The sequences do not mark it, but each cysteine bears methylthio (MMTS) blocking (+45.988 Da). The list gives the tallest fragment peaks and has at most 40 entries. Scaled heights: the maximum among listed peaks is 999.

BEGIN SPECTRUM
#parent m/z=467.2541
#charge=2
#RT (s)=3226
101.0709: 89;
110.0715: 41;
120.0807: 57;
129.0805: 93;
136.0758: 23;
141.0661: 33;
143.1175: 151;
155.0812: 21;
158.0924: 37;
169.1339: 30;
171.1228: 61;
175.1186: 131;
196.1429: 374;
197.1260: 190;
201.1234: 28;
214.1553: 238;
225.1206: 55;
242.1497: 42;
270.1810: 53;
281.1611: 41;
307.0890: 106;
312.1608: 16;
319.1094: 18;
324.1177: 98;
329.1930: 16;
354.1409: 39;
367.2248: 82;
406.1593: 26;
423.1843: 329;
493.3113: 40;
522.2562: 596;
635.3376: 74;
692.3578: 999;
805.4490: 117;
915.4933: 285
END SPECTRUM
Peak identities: 175.1186: y1 | 324.1177: y2 | 423.1843: y3 | 522.2562: y4 | 635.3376: y5 | 692.3578: y6 | 805.4490: y7 | 242.1497: b2 | 158.0924: y1-17 | 307.0890: y2-17 | 406.1593: y3-17 | 225.1206: b2-17 | 281.1611: b3-18 | 493.3113: b5-18 | 101.0709: a1 | 214.1553: a2 | 270.1810: GLV internal
Putative peptide: QLGLVVCR (99%)
Elemental formula: C39H72N12O10S2 | Precursor mass error: +0.1 ppm | Bonds covered: 7 of 7 | Observed mass: 932.494 Da | Order not shown by the fragments: none

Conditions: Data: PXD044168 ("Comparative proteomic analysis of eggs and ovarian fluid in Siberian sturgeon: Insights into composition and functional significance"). The sample under study is from Acipenser baerii. The protease here was trypsin. Instrument: Orbitrap Exploris 480.